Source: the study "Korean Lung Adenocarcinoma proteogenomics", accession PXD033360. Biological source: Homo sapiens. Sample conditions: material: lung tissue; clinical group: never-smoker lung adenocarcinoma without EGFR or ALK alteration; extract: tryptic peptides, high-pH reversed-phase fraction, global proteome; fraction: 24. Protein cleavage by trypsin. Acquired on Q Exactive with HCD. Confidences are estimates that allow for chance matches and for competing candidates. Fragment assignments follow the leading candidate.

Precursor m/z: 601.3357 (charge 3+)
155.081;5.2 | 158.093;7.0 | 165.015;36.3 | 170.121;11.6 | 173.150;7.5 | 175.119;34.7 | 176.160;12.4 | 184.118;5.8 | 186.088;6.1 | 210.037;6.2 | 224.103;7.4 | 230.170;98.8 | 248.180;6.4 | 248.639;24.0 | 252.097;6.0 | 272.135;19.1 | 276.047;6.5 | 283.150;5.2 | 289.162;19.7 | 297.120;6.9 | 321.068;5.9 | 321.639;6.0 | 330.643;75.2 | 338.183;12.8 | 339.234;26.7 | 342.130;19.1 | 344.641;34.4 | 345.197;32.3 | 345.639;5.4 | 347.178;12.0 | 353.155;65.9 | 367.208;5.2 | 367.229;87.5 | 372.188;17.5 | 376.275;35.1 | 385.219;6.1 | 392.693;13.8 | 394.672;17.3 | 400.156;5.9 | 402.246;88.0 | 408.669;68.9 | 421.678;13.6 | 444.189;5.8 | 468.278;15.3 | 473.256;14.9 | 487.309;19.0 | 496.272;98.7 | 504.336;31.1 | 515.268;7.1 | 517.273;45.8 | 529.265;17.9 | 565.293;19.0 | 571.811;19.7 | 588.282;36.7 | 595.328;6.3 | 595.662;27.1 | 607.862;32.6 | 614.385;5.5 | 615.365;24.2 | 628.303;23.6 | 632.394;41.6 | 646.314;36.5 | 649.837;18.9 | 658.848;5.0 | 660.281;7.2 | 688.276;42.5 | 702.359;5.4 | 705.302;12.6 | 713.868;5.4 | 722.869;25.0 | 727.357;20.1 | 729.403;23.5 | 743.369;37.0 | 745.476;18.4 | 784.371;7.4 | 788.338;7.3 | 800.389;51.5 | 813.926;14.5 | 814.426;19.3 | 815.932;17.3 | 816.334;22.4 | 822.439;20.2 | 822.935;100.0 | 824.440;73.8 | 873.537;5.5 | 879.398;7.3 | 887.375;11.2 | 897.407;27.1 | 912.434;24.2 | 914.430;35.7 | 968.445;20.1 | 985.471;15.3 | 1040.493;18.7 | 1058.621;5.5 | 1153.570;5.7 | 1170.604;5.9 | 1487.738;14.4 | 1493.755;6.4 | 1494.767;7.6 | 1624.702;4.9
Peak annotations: y1 376.275, y2 504.336, y3 632.394, y4 745.476, y5 873.537, y7 1058.621, y8²⁺ 607.862, y10²⁺ 729.403, b1 345.197, b2 473.256, b3 588.282, b7²⁺ 529.265, b8 1170.604, b9²⁺ 649.837, b10²⁺ 713.868, y2-NH3 487.309, y3-H2O 614.385, y3-NH3 615.365, b4-NH3 727.357, b5-NH3 784.371, b5-NH3²⁺ 392.693, b6-NH3 912.434, b7-NH3 1040.493, b8-NH3 1153.570, parent-H2O³⁺ 595.328, parent-NH3³⁺ 595.662, tag ion 230.170
Candidate sequences:
1. [TMT6plex]-DQDRGQQLQQK[TMT6plex] - high, 99%
Mods: a TMT 6/10/11-plex tag on the N-terminus and a TMT 6/10/11-plex tag on K11; Monoisotopic mass: 1800.9848 Da; Mass error: +0.3 ppm; Intensity explained: 26%; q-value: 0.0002; Taxon: Homo sapiens; Observed mass: 1800.985 Da; Stretches of unproven order: G5-Q6